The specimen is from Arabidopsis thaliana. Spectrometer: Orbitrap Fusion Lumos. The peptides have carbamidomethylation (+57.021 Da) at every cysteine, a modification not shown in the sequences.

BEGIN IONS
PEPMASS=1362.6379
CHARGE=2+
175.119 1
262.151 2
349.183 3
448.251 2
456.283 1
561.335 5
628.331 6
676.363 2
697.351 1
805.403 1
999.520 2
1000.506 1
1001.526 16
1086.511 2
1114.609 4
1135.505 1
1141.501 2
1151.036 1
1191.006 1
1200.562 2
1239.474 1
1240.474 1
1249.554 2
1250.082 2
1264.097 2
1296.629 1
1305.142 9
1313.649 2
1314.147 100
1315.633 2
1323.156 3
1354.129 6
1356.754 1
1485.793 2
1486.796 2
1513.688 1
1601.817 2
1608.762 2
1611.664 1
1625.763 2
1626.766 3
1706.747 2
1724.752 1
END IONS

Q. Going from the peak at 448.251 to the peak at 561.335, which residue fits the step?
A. Difference 113.084, in line with leucine or isoleucine (L/I) (residue mass 113.084).

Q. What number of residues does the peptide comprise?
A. The peptide is 24 residues long.

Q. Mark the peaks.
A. 175.119 -> y1 +R; 262.151 -> y2 +S; 349.183 -> y3 +S; 448.251 -> y4 +V; 561.335 -> y5 +I; 676.363 -> y6 +D; 805.403 -> y7 +E; 1001.526 -> y9 +PV; 1114.609 -> y10 +L; 1356.754 -> y12 +NK; 1485.793 -> y13 +E; 456.283 -> b4; 628.331 -> b6 +GD; 1239.474 -> b11; 1191.006 -> y21-NH3²⁺; 697.351 -> b7-H3PO4; 1141.501 -> b11-H3PO4; 1625.763 -> b15-H3PO4; 1313.649 -> prec-H3PO4²⁺; 1354.129 -> prec-NH3²⁺; 1240.474 -> b11 13C; 1486.796 -> y13 13C; 1626.766 -> b15-H3PO4 13C

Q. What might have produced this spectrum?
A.
- KVVEGDS[Phospho]AEEDENKLPVEDIVSSR - 99%

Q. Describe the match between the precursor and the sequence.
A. With a calculated m/z of 1362.6342, the error comes to +2.7 ppm.